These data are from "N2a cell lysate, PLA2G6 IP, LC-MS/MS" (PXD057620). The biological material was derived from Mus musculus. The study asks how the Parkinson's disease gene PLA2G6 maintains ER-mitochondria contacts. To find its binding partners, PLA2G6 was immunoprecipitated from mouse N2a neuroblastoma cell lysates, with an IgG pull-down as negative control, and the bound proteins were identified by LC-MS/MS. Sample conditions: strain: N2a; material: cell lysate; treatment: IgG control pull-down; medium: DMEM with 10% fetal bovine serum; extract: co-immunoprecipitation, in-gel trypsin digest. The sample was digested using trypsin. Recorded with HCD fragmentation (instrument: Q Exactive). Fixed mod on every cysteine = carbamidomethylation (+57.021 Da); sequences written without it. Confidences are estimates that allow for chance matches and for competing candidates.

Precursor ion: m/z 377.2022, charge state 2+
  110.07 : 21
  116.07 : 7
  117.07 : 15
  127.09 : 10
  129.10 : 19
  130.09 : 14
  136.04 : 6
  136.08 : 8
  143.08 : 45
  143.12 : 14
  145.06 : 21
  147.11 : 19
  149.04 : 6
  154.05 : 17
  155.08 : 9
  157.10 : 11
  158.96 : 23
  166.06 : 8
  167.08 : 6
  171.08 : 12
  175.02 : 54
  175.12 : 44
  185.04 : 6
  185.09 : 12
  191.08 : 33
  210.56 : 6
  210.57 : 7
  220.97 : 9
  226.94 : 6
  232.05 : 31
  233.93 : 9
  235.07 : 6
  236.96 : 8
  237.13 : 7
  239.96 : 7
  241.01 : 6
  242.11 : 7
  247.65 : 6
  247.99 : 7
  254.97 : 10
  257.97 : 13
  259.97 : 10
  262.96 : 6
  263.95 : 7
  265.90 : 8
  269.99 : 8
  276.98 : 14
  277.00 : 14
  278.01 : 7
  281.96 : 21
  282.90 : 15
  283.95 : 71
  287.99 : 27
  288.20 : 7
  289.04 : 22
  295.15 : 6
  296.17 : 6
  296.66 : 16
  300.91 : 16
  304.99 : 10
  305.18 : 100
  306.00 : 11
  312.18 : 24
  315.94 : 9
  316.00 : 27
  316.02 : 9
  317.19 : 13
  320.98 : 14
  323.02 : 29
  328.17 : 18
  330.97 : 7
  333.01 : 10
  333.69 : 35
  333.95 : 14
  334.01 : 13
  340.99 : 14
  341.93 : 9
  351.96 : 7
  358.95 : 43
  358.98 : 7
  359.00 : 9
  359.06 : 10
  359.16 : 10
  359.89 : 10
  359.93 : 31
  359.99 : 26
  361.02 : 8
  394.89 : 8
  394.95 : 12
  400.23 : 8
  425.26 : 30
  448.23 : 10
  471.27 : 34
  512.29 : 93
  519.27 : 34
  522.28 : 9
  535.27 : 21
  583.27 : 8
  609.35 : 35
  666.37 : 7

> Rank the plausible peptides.
SGPSLHR (confidence 99%)

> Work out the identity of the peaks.
175.12 y(1)
312.18 y(2)
425.26 y(3)
512.29 y(4)
609.35 y(5)
305.18 y(5)++
666.37 y(6)
333.69 y(6)++
145.06 b(2)
242.11 b(3)
295.15 y(2)-NH3
247.65 y(4)-H2O++
296.17 y(5)-H2O++
296.66 y(5)-NH3++
117.07 a(2)
110.07 Imm-H

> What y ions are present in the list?
y1, y2, y3, y4, y5 and y6.

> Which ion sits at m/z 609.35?
Assignment for m/z 609.35: y(5), i.e. the last 5 residues (PSLHR), charge 1+.